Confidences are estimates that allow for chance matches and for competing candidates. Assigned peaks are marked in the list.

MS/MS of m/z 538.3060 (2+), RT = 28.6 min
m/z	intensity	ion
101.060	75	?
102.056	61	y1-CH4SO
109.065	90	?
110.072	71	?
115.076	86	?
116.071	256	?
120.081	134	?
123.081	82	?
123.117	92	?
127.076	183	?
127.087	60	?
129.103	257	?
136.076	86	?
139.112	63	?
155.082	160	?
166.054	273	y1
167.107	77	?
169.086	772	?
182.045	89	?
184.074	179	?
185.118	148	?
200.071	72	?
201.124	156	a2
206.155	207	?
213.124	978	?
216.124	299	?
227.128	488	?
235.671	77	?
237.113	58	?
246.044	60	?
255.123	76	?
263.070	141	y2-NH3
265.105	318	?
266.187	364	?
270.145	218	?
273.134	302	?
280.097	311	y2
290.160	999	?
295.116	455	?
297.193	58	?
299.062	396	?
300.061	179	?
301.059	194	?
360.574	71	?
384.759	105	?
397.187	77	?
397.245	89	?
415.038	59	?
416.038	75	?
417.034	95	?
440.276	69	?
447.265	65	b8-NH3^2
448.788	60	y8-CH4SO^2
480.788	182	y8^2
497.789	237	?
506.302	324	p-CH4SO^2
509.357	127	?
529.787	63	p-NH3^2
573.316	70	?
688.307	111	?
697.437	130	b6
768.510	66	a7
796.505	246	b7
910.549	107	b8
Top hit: DLRKLAVNM[Oxidation], 0.90
PTMs: oxidation on M9 | Elemental formula: C45H82N14O14S | Calculated mass: 1074.5856 Da | Precursor error: +11.0 ppm | Intensity explained: 18% | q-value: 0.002 | Precursor neutral mass: 1074.597 Da | Order not fixed by the main ion series: L2-A6

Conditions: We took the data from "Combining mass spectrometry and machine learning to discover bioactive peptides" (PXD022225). Organism of origin: Mus musculus. Sample details: material: brain; strain: C57BL/KS; genotype: Lepr db/+; health: lean control; time: age 15 weeks. The analysis was done without digesting the sample with a protease. Tandem mass spectra were obtained by HCD.